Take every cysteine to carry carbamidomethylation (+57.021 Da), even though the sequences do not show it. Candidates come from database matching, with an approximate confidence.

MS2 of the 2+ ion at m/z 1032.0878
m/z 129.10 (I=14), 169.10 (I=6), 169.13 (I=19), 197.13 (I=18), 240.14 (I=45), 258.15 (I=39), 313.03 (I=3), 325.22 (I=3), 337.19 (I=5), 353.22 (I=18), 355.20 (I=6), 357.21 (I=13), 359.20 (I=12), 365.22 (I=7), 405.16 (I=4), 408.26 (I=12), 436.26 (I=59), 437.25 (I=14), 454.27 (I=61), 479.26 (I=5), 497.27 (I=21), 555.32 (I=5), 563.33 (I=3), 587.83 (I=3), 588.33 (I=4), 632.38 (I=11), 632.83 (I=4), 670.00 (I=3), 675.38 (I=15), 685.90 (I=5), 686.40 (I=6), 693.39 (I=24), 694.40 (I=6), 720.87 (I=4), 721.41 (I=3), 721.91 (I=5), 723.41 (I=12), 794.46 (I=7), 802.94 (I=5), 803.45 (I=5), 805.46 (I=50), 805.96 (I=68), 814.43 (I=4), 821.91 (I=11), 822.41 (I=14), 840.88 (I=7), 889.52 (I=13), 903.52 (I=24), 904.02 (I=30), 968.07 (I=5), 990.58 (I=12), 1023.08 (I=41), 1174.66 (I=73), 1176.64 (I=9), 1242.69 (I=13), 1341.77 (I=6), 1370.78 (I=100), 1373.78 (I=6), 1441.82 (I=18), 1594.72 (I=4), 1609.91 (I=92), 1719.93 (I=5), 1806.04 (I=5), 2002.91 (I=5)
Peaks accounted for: 359.20 [y3]; 555.32 [y5]; 723.41 [y7]; 794.46 [y8]; 990.58 [y10]; 1174.66 [y12]; 587.83 [y12++]; 1370.78 [y14]; 685.90 [y14++]; 1441.82 [y15]; 721.41 [y15++]; 1609.91 [y17]; 805.46 [y17++]; 1806.04 [y19]; 903.52 [y19++]; 258.15 [b2]; 355.20 [b3]; 454.27 [b4]; 693.39 [b7]; 889.52 [b9]; 803.45 [b17++]; 240.14 [b2-H2O]; 337.19 [b3-H2O]; 436.26 [b4-H2O]; 675.38 [b7-H2O]; 1023.08 [parent-H2O++]; 169.10 [int PA]; 169.13 [int PV-CO]; 197.13 [int PV]; 325.22 [int KPV]; 365.22 [int PVPA]; 588.33 [y12++ 13C]; 686.40 [y14++ 13C]; 721.91 [y15++ 13C]; 805.96 [y17++ 13C]; 904.02 [y19++ 13C]
Candidates:
* EKPVPAAPVPSPVAPAPVPSR (prob. 99%)
Calculated mass: 2062.1575 Da
Mass error: +1.7 ppm
Bonds covered: 12 of 20
Species: Homo sapiens

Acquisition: Biological source: Homo sapiens. The fragments were produced by HCD.